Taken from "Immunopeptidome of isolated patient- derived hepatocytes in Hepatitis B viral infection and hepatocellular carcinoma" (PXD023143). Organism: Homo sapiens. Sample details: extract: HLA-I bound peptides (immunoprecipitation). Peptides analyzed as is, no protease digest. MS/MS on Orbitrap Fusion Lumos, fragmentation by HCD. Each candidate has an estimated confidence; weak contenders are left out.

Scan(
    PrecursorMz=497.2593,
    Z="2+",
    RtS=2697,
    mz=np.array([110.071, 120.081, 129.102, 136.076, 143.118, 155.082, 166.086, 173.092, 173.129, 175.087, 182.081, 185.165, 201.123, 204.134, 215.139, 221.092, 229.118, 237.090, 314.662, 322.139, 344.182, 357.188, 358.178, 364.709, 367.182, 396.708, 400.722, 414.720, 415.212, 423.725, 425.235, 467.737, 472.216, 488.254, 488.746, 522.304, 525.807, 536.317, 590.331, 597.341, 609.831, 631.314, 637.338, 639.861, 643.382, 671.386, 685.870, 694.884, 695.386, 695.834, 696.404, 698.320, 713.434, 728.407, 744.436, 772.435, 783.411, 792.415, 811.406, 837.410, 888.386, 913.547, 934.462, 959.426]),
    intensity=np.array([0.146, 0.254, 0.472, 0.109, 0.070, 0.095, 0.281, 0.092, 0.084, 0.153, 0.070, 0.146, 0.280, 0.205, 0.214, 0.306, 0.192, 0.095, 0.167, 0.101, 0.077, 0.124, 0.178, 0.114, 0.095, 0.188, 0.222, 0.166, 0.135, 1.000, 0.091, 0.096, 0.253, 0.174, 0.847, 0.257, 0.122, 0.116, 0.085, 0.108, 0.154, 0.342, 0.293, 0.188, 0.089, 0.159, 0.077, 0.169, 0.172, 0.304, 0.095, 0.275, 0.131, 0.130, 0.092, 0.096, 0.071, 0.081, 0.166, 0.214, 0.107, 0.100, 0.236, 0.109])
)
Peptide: RAEDRSIF
Estimated probability: 0.99
Molecular formula: C42H68N14O14
Monoisotopic mass: 992.5039 Da
Error: +0.1 ppm
Matched intensity: 28%
Bonds covered: 6 of 7
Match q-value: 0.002
Protein: Carbamoyl-phosphate synthase [ammonia], mitochondrial (CPS1, P31327)
Position in protein: 1085-1092
Organism: Homo sapiens
Precursor neutral mass: 992.504 Da
Assigned peaks:
120.081	imm(F)
166.086	y1
314.662	b5^2
357.188	b3
358.178	b6^2
414.720	b7^2
472.216	b4
488.254	precursor-18^2
488.746	precursor-17^2
522.304	y4
698.320	b6-17
811.406	b7-17
837.410	y7